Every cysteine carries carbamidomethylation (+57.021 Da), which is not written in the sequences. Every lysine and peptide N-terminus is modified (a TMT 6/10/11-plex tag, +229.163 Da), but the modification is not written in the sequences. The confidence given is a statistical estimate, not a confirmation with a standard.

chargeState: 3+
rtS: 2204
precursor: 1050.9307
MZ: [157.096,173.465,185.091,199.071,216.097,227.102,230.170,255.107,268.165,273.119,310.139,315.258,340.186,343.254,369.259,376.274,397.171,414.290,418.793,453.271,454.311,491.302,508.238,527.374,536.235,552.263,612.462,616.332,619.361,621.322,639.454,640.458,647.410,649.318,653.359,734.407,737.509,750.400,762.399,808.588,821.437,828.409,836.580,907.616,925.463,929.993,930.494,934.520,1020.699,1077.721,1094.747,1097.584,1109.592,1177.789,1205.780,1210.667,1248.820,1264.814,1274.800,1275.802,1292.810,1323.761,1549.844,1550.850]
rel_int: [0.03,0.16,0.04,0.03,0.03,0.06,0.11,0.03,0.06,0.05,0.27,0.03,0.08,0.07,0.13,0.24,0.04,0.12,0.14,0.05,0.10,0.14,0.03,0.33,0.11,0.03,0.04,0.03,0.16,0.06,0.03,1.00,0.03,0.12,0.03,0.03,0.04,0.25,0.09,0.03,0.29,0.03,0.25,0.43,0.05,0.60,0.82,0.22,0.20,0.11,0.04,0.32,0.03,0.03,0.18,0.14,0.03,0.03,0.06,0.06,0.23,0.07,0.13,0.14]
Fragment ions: 376.274 y1 | 491.302 y2 | 619.361 y3 | 750.400 y4 | 821.437 y5 | 934.520 y6 | 1097.584 y7 | 1210.667 y8 | 1323.761 y9 | 1549.844 y11 | 929.993 y14++ | 343.254 b1 | 414.290 b2 | 527.374 b3 | 640.458 b4 | 737.509 b5 | 836.580 b6 | 907.616 b7 | 1020.699 b8 | 1077.721 b9 | 1205.780 b10 | 1292.810 b11 | 1274.800 b11-H2O | 315.258 a1 | 612.462 a4 | 808.588 a6 | 1177.789 a10 | 1264.814 a11 | 157.096 int SP-CO | 185.091 int SP | 216.097 int QS | 227.102 int PE | 255.107 int GQS-H2O | 268.165 int PVA | 273.119 int GQS | 310.139 int PPD | 340.186 int PEL | 397.171 int SPPD | 453.271 int PELI | 536.235 int PPDPE | 552.263 int PDPEL | 616.332 int PELIY | 649.318 int PPDPEL | 230.170 intact tag | 930.494 y14++ 13C | 1275.802 b11-H2O 13C | 1550.850 y11 13C
Top candidate: IALLPVALGQSPPDPELIYLAMQDK [near certain]
Molecular formula: C140[13C]8H242N30[15N]2O40S
Error: -3.6 ppm
Share of listed intensity explained: 88%
Bond coverage: 21 of 24
Observed mass: 3149.770 Da

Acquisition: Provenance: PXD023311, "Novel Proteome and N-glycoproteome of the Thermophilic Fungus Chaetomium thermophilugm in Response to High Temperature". Taxonomy: Thermochaetoides thermophila. The sample: strain: CGMCC 3.17990; material: mycelium; medium: CCM medium; time: 3 days growth; temperature: 30, 50 and 55 °C mixed in one TMT set; fraction: 16. Digestion protease: trypsin. Run on Q Exactive Plus, fragmented with HCD.